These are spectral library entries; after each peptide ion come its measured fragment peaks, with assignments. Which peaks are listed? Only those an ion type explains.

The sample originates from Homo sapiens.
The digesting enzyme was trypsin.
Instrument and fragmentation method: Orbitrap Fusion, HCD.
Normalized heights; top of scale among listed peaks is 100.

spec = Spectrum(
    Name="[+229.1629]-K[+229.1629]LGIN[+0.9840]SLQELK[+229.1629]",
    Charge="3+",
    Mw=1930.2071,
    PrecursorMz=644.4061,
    mz=[230.1702,376.2755,379.2700,435.8116,489.3602,493.3261,536.8426,587.4263,593.3848,618.4027,638.4083,657.4130,721.9363,746.4603,778.4771,859.5491,946.5779,1061.6045],
    intensity=[27,24,7,8,17,100,10,4,6,13,9,10,9,10,4,4,50,10],
    label=["whole tag","y(1)","b(3)²⁺","b(4)²⁺","y(2)","b(5)²⁺","b(6)²⁺","b(1)","b(7)²⁺","y(3)","p-H2O³⁺","b(8)²⁺","b(9)²⁺","y(4)","b(10)²⁺","y(5)","y(6)","y(7)"]
)
P(correct): 0.90

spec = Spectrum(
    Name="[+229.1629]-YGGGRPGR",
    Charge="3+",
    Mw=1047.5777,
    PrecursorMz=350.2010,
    mz=[112.0869,136.0756,158.0923,165.1002,175.1189,215.1142,230.1700,232.1400,234.6364,312.1642,328.1723,328.6825,329.1930,360.7026,365.2383,393.2328,450.2545,507.2763,525.2888,536.3048,564.2974,582.3144,639.3322,656.3581],
    intensity=[27,83,10,19,51,7,75,23,7,19,8,26,100,14,8,20,23,28,7,14,23,14,59,15],
    label=["Imm-R-NH3","Imm-Y","y(1)-NH3","y(3)²⁺","y(1)","y(2)-NH3","whole tag","y(2)","y(4)-NH3²⁺","y(3)-NH3","internal GGGR","y(7)²⁺","y(3)","b(5)²⁺","a(1)","b(1)","b(2)","b(3)","y(5)-NH3","a(4)","b(4)","y(6)-NH3","y(7)-NH3","y(7)"]
)
P(correct): 0.99

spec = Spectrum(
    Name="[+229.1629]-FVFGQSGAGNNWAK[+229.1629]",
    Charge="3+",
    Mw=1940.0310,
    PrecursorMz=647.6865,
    mz=[120.0808,159.0916,186.0874,230.1702,376.2756,377.2383,447.3127,476.3068,616.3649,623.3759,633.3928,642.0089,680.3973,730.4084,747.4368,780.4633,808.4562,844.4500,861.4777,895.4879,901.4739,918.5024,935.4918,952.5098,995.5532,1023.5449,1080.5703,1194.6118,1308.6508],
    intensity=[10,18,4,21,63,9,100,26,3,31,34,10,24,6,15,8,30,4,4,12,9,8,4,19,5,14,10,8,9],
    label=["Imm-F","Imm-W","internal GQ","whole tag","y(1)","b(1)","y(2)","b(2)","y(3)-NH3","b(3)","y(3)","p-NH3³⁺","b(4)","y(4)-NH3","y(4)","a(5)","b(5)","y(5)-NH3","y(5)","b(6)","y(6)-NH3","y(6)","b(7)-NH3","b(7)","a(8)","b(8)","b(9)","b(10)","b(11)"]
)
P(correct): 0.99

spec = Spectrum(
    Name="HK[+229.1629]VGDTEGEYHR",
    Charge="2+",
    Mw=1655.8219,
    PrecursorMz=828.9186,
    mz=[110.0709,175.1188,230.1696,295.1507,475.2422,478.2968,495.3233,576.3786,594.3942,661.3056,741.8607,760.3876,766.4404,819.9144,820.4079,874.3760,891.3955,996.5316,1006.4202,1063.4412,1162.5098,1182.5946,1317.6614,1345.6553],
    intensity=[18,69,25,9,32,11,43,8,9,37,15,53,79,27,88,9,100,31,8,42,78,32,15,27],
    label=["Imm-H","y(1)","whole tag","y(2)-NH3","y(3)","b(2)-NH3","b(2)","b(3)-H2O","b(3)","y(5)","b(11)²⁺","y(11)²⁺","b(5)","p-H2O²⁺","p-NH3²⁺","y(7)-NH3","y(7)","b(7)","y(8)","y(9)","y(10)","b(9)","a(10)","b(10)"]
)
P(correct): 0.99